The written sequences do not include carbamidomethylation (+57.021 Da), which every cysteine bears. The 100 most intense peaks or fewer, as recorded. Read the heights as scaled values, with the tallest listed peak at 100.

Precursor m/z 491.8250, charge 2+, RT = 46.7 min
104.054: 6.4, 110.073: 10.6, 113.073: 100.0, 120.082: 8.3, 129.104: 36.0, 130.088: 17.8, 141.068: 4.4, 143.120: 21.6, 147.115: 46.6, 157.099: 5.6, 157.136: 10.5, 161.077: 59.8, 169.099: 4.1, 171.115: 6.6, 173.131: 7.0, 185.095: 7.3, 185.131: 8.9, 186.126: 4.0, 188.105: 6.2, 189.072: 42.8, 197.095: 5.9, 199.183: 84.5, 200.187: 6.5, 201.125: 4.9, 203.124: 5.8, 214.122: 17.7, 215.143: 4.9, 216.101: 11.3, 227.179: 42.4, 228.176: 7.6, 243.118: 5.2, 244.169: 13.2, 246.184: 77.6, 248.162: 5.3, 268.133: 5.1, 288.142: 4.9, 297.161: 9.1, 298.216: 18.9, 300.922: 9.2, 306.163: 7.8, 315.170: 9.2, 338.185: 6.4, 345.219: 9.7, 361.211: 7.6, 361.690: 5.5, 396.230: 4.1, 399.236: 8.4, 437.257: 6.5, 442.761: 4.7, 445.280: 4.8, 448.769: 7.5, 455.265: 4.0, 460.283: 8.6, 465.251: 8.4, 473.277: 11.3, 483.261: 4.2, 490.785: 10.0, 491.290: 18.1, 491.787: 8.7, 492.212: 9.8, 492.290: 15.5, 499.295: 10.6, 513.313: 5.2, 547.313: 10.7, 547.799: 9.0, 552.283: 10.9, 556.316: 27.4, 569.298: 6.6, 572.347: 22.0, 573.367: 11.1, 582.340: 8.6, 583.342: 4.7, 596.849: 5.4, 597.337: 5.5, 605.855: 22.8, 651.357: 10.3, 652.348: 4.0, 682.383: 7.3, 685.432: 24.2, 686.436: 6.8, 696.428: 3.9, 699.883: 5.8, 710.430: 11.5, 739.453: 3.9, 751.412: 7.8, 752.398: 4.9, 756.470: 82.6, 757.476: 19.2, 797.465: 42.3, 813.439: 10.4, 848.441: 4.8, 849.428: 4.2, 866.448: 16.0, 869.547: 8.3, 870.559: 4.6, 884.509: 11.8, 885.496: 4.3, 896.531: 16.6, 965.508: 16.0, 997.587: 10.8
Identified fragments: 147.115 y1 +K, 244.169 y2 +P, 345.219 y3 +T, 473.277 y4 +Q, 572.347 y5 +V, 685.432 y6 +L, 756.470 y7 +A, 869.547 y8 +L, 227.179 b2 +LL, 298.216 b3 +A, 129.104 y1-H2O, 130.088 y1-NH3, 455.265 y4-H2O, 199.183 a2, 200.187 a2 M+1, 686.436 y6 M+1, 757.476 y7 M+1
Putative peptide: LLALVQTPK, 0.99
Modifications: none
Formula: C46H83N11O12
Calculated monoisotopic mass: 981.6223 Da
Intensity explained: 32%
Bond coverage: 8 of 8
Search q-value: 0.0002
Protein: Putative carnobacteriocin-BM1 immunity protein (P38581)
Protein's organism: Carnobacterium maltaromaticum
Measured neutral mass: 981.635 Da
Residues the ladder does not order: none

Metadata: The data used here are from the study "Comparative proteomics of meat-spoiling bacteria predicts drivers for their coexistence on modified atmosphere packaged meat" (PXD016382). Sample conditions: material: bacterial cells; medium: meat simulation medium; time: exponential growth phase. Digested with trypsin. Precursors were fragmented using HCD; instrument: Q Exactive HF-X.